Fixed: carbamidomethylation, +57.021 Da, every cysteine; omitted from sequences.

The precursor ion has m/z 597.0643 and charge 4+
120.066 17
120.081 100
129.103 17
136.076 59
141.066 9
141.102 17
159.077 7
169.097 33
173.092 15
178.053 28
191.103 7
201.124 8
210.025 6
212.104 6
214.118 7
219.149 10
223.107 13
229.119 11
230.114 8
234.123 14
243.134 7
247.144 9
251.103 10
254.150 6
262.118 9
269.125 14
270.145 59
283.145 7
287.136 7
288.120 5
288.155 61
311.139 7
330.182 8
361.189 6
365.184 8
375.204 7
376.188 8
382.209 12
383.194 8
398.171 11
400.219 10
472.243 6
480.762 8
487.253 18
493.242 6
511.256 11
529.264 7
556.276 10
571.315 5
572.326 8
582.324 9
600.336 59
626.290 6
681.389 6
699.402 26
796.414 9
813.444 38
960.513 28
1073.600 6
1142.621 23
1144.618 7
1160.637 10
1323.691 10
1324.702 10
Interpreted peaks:
| m/z | ion |
|---|---|
| 120.066 | y1+ |
| 120.081 | b3-H2O++ |
| 136.076 | imm. Y |
| 141.066 | int. GT-H2O |
| 141.102 | int. PA-CO |
| 159.077 | int. GT |
| 169.097 | int. PA |
| 173.092 | y2-H2O+ |
| 191.103 | y2+ |
| 201.124 | int. LS |
| 212.104 | int. TQ-H2O |
| 214.118 | int. VN |
| 219.149 | int. FV-CO |
| 223.107 | int. SY-CO |
| 229.119 | int. VE |
| 230.114 | int. TQ |
| 234.123 | int. NF-CO |
| 243.134 | int. EL |
| 247.144 | int. FV |
| 251.103 | int. SY |
| 262.118 | int. NF |
| 269.125 | int. GTQ-H2O |
| 270.145 | y3-H2O+ |
| 283.145 | int. YF-CO |
| 287.136 | int. GTQ |
| 288.120 | int. GTE |
| 288.155 | y3+ |
| 311.139 | int. YF |
| 361.189 | int. VNF |
| 375.204 | int. NFL |
| 376.188 | int. FVE |
| 398.171 | int. SYF |
| 400.219 | int. LGTQ |
| 472.243 | b9-NH3++ |
| 480.762 | b9++ |
| 487.253 | b5+ |
| 511.256 | int. FLSY |
| 556.276 | y6-H2O+ |
| 582.324 | b6-H2O+ |
| 600.336 | b6+ |
| 681.389 | b7-H2O+ |
| 699.402 | b7+ |
| 796.414 | b8-NH3+ |
| 813.444 | b8+ |
| 960.513 | b9+ |
| 1073.600 | b10+ |
| 1142.621 | b11-H2O+ |
| 1160.637 | b11+ |
| 1323.691 | b12+ |
| 1324.702 | b12+ iso1 |
Call: KAGTELVNFLSYFVELGTQPAT 99%
Modifications: none | Species: Homo sapiens | Measured neutral mass: 2384.228 Da | Residues the ladder does not order: K1-E5, F13-Q19

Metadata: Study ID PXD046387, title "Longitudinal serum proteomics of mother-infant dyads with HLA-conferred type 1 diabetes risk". The sample derives from Homo sapiens. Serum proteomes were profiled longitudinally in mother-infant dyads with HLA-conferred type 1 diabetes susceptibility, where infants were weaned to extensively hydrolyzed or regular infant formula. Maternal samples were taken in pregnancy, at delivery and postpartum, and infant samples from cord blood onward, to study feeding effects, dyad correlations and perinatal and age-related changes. Digestion protease: trypsin. Mass spectrometer: Q Exactive HF. Fragmentation method: HCD.